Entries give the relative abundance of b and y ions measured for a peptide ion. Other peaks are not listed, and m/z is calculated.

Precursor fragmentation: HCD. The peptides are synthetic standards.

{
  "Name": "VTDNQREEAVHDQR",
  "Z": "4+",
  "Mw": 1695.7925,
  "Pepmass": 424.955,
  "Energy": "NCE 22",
  "mass_to_charge": [201.123, 278.135, 303.178, 327.670, 363.188, 380.523, 418.204, 427.709, 461.224, 465.548, 499.566, 522.241, 533.249, 555.263, 691.332, 1043.475],
  "y": [50, 23, 60, 7, 9, 4, 14, 9, 51, 13, 499, 11, 999, 24, 12, 6],
  "assignment": ["b2", "y4^2", "y2", "y5^2", "y6^2", "y9^3", "y3", "y7^2", "y11^3", "b12^3", "y12^3", "b9^2", "y13^3", "y4", "y11^2", "b9"]
}

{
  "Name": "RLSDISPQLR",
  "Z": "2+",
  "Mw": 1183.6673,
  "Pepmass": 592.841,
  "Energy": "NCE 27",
  "mass_to_charge": [175.119, 449.243, 472.251, 513.314, 585.336, 600.346, 672.367, 713.430, 897.479, 915.489, 1010.563, 1028.573],
  "y": [322, 23, 999, 28, 122, 71, 169, 899, 114, 69, 130, 118],
  "assignment": ["y1", "b8^2", "b4", "y4", "b5", "y5", "b6", "y6", "b8", "y8", "b9", "y9"]
}

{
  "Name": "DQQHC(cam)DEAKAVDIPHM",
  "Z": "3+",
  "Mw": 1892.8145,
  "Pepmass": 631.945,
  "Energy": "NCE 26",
  "mass_to_charge": [150.058, 244.093, 287.117, 384.170, 455.744, 491.263, 497.254, 509.210, 555.784, 556.725, 592.243, 612.281, 613.298, 641.778, 693.313, 699.291, 711.349, 755.833, 761.842, 782.387, 784.268, 804.360, 825.872, 913.310, 984.348],
  "y": [260, 359, 406, 753, 293, 379, 384, 166, 248, 233, 406, 422, 187, 241, 316, 999, 346, 502, 555, 654, 219, 306, 347, 428, 495],
  "assignment": ["y1", "b2", "y2", "y3", "y8^2", "y9^2", "y4", "b4", "y10^2", "b9^2", "b10^2", "y5", "y11^2", "b11^2", "y12^2", "b12^2", "y6", "b13^2", "y13^2", "y7", "b6", "b14^2", "y14^2", "b7", "b8"]
}

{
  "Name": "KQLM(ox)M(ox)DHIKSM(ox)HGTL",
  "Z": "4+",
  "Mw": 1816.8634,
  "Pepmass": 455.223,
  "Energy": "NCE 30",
  "mass_to_charge": [132.102, 233.150, 257.161, 259.144, 347.183, 370.245, 395.200, 458.704, 510.240, 515.246, 517.280, 520.271, 521.244, 529.248, 562.930, 563.930, 577.785, 579.294, 651.302, 661.297, 724.820, 779.343, 789.392, 916.402],
  "y": [927, 200, 36, 28, 24, 102, 213, 129, 132, 175, 27, 276, 160, 515, 999, 210, 23, 23, 48, 25, 46, 39, 22, 20],
  "assignment": ["y1", "y2", "b2", "b4^2", "y9^3", "b3", "y7^2", "b7^2", "b12^3", "b8^2", "b4", "y9^2", "y13^3", "b13^3", "b14^3", "y14^3", "y10^2", "b9^2", "y11^2", "y6", "y12^2", "b6", "y7", "b7"]
}

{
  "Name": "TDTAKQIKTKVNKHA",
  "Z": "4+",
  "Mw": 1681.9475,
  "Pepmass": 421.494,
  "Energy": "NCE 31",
  "mass_to_charge": [217.082, 227.114, 284.664, 309.191, 318.130, 346.885, 348.711, 355.209, 399.235, 432.270, 455.949, 463.283, 469.252, 486.288, 489.632, 519.825, 527.974, 531.974, 558.325, 568.320, 583.854, 645.320, 647.901, 683.420, 696.415, 728.928, 797.457, 797.463, 886.499, 925.558],
  "y": [420, 446, 39, 16, 32, 16, 35, 22, 194, 163, 317, 147, 90, 76, 999, 106, 623, 55, 20, 161, 178, 32, 244, 135, 57, 19, 123, 123, 14, 19],
  "assignment": ["b2", "y2", "y5^2", "y8^3", "b3", "y9^3", "y6^2", "y3", "y7^2", "y11^3", "y12^3", "y8^2", "y4", "b13^3", "y13^3", "y9^2", "y14^3", "b14^3", "b10^2", "y5", "y10^2", "b6", "y11^2", "y12^2", "y6", "b13^2", "b14^2", "y7", "b8", "y8"]
}

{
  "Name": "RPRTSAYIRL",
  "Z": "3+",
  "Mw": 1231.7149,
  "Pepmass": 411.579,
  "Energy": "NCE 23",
  "mass_to_charge": [132.102, 205.635, 256.159, 282.679, 299.675, 335.193, 401.287, 416.725, 473.267, 490.288, 538.814, 564.350, 635.388, 722.420, 823.467],
  "y": [565, 268, 124, 151, 145, 103, 300, 604, 501, 782, 999, 676, 360, 245, 193],
  "assignment": ["y1", "b3^2", "b4^2", "y4^2", "b5^2", "b6^2", "y3", "b7^2", "b8^2", "y8^2", "y9^2", "y4", "y5", "y6", "y7"]
}

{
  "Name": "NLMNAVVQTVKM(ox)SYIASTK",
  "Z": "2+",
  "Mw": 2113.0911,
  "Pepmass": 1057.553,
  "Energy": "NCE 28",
  "mass_to_charge": [147.113, 228.134, 248.160, 335.193, 406.230, 519.314, 544.255, 643.323, 878.469, 916.444, 943.989, 971.498, 1044.539, 1143.608, 1244.656, 1372.714, 1471.782],
  "y": [191, 258, 249, 335, 867, 229, 878, 773, 239, 241, 999, 257, 333, 336, 598, 584, 732],
  "assignment": ["y1", "b2", "y2", "y3", "y4", "y5", "b5", "b6", "y16^2", "y8", "y17^2", "b9", "y9", "y10", "y11", "y12", "y13"]
}

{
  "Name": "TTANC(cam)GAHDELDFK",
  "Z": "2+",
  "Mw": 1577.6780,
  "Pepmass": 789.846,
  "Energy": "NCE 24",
  "mass_to_charge": [147.113, 203.103, 294.181, 388.183, 409.208, 522.292, 548.213, 643.259, 651.335, 653.280, 688.799, 739.322, 766.362, 813.331, 903.421, 928.358, 974.458, 1031.479, 1057.400, 1170.484, 1191.510, 1285.511, 1305.553, 1376.590, 1432.580],
  "y": [219, 74, 999, 69, 154, 97, 90, 126, 104, 325, 571, 204, 168, 91, 284, 124, 97, 289, 87, 98, 153, 650, 105, 81, 130],
  "assignment": ["y1", "b2", "y2", "b4", "y3", "y4", "b5", "b12^2", "y5", "y11^2", "y12^2", "y13^2", "y6", "b8", "y7", "b9", "y8", "y9", "b10", "b11", "y10", "b12", "y11", "y12", "b13"]
}

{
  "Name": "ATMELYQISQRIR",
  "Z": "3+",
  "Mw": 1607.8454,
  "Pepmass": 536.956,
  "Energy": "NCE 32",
  "mass_to_charge": [173.092, 175.119, 330.201, 386.743, 433.175, 450.772, 532.304, 588.846, 653.367, 659.395, 718.888, 769.411, 772.479, 900.537],
  "y": [134, 111, 9, 24, 12, 69, 414, 638, 923, 27, 999, 139, 22, 10],
  "assignment": ["b2", "y1", "y5^2", "y6^2", "b4", "y7^2", "y8^2", "y9^2", "y10^2", "y5", "y11^2", "y12^2", "y6", "y7"]
}

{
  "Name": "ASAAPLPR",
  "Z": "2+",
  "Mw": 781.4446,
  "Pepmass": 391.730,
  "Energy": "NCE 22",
  "mass_to_charge": [159.076, 175.119, 230.114, 241.658, 272.172, 277.176, 301.151, 312.695, 356.211, 385.256, 398.203, 482.309, 511.287, 553.346, 624.383, 711.415],
  "y": [129, 5, 251, 241, 25, 63, 166, 11, 21, 19, 3, 999, 3, 187, 258, 28],
  "assignment": ["b2", "y1", "b3", "y4^2", "y2", "y5^2", "b4", "y6^2", "y7^2", "y3", "b5", "y4", "b6", "y5", "y6", "y7"]
}